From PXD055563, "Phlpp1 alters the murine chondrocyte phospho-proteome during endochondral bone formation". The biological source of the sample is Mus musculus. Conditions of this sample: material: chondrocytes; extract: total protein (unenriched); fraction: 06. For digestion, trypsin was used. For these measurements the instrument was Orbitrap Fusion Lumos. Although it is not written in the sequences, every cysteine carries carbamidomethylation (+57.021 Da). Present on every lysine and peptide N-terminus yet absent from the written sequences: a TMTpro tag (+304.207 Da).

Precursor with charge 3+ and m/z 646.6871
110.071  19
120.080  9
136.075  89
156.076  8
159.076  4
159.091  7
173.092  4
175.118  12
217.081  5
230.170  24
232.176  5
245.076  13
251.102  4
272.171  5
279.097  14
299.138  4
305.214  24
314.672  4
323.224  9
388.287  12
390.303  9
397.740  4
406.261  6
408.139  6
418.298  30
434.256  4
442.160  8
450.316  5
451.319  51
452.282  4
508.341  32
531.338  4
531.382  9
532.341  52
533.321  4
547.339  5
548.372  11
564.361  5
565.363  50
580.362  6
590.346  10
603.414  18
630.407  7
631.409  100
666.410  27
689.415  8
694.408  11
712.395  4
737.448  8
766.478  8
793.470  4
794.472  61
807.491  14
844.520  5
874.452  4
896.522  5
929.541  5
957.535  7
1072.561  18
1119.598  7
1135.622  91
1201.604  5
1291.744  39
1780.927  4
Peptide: INVYYN(+0.98)EATGGK (0.99)
Modified residues: deamidation on N6; Error: +0.2 ppm; Intensity explained: 62%; Backbone bonds with an ion: 11 of 11; Observed mass: 1937.039 Da; Stretches of unproven order: none
Ions assigned: 451.319 (y1); 508.341 (y2); 565.363 (y3); 666.410 (y4); 737.448 (y5); 418.298 (b1); 532.341 (b2); 631.409 (b3); 794.472 (b4); 957.535 (b5); 1072.561 (b6); 1201.604 (b7); 390.303 (a1); 603.414 (a3); 766.478 (a4); 929.541 (a5); 159.076 (TG internal); 173.092 (AT internal); 217.081 (N(+0.98)E-CO internal); 245.076 (N(+0.98)E internal); 251.102 (YN(+0.98)-CO internal); 279.097 (YN(+0.98) internal); 408.139 (YN(+0.98)E internal); 442.160 (YYN(+0.98) internal); 136.075 (immonium Y); 305.214 (cleaved tag)